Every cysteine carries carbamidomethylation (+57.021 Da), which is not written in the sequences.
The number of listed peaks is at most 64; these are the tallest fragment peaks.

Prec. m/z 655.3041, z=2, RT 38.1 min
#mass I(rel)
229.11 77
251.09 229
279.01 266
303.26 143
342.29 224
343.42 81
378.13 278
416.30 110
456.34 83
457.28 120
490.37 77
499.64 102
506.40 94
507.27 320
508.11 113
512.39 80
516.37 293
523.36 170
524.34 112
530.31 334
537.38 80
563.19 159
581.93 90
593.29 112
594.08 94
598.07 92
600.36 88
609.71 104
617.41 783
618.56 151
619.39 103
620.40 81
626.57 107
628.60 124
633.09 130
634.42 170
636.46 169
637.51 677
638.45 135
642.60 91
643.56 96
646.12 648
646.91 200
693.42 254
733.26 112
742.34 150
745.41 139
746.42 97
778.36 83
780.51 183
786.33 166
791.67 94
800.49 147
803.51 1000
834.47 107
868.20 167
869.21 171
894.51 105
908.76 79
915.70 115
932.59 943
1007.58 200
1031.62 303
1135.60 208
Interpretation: DYVEWSNLQR
Confidence in the match: strong, 90%
Runners-up: nothing close
Elemental formula: C58H84N16O19; Monoisotopic mass: 1308.6099 Da; Precursor mass error: -12.4 ppm; Observed mass: 1308.594 Da
Ion assignments: y2+ 303.26, b3+ 378.13, y3+ 416.30, b4-NH3+ 490.37, b4+ 507.27, b4+ isotope 508.11, y4-H2O+ 512.39, y8++ 516.37, y4+ 530.31, y9++ 598.07, y5-NH3+ 600.36, y5+ 617.41, y5+ isotope 618.56, parent-H2O++ 646.12, b5+ 693.42, b6+ 780.51, y6+ 803.51, b7+ 894.51, y7+ 932.59, b8+ 1007.58, y8+ 1031.62, b9+ 1135.60

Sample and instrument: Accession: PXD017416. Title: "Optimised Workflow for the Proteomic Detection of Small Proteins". Taxon: Bacillus subtilis subsp. subtilis str. 168. Sample details: strain: 168 trp+; material: cells (intracellular proteins); extract: Arg-C digest; method: LTQ Orbitrap Elite, CID. Fragmentation was done with CID. MS2 resolution: low (0.5 m/z tolerance).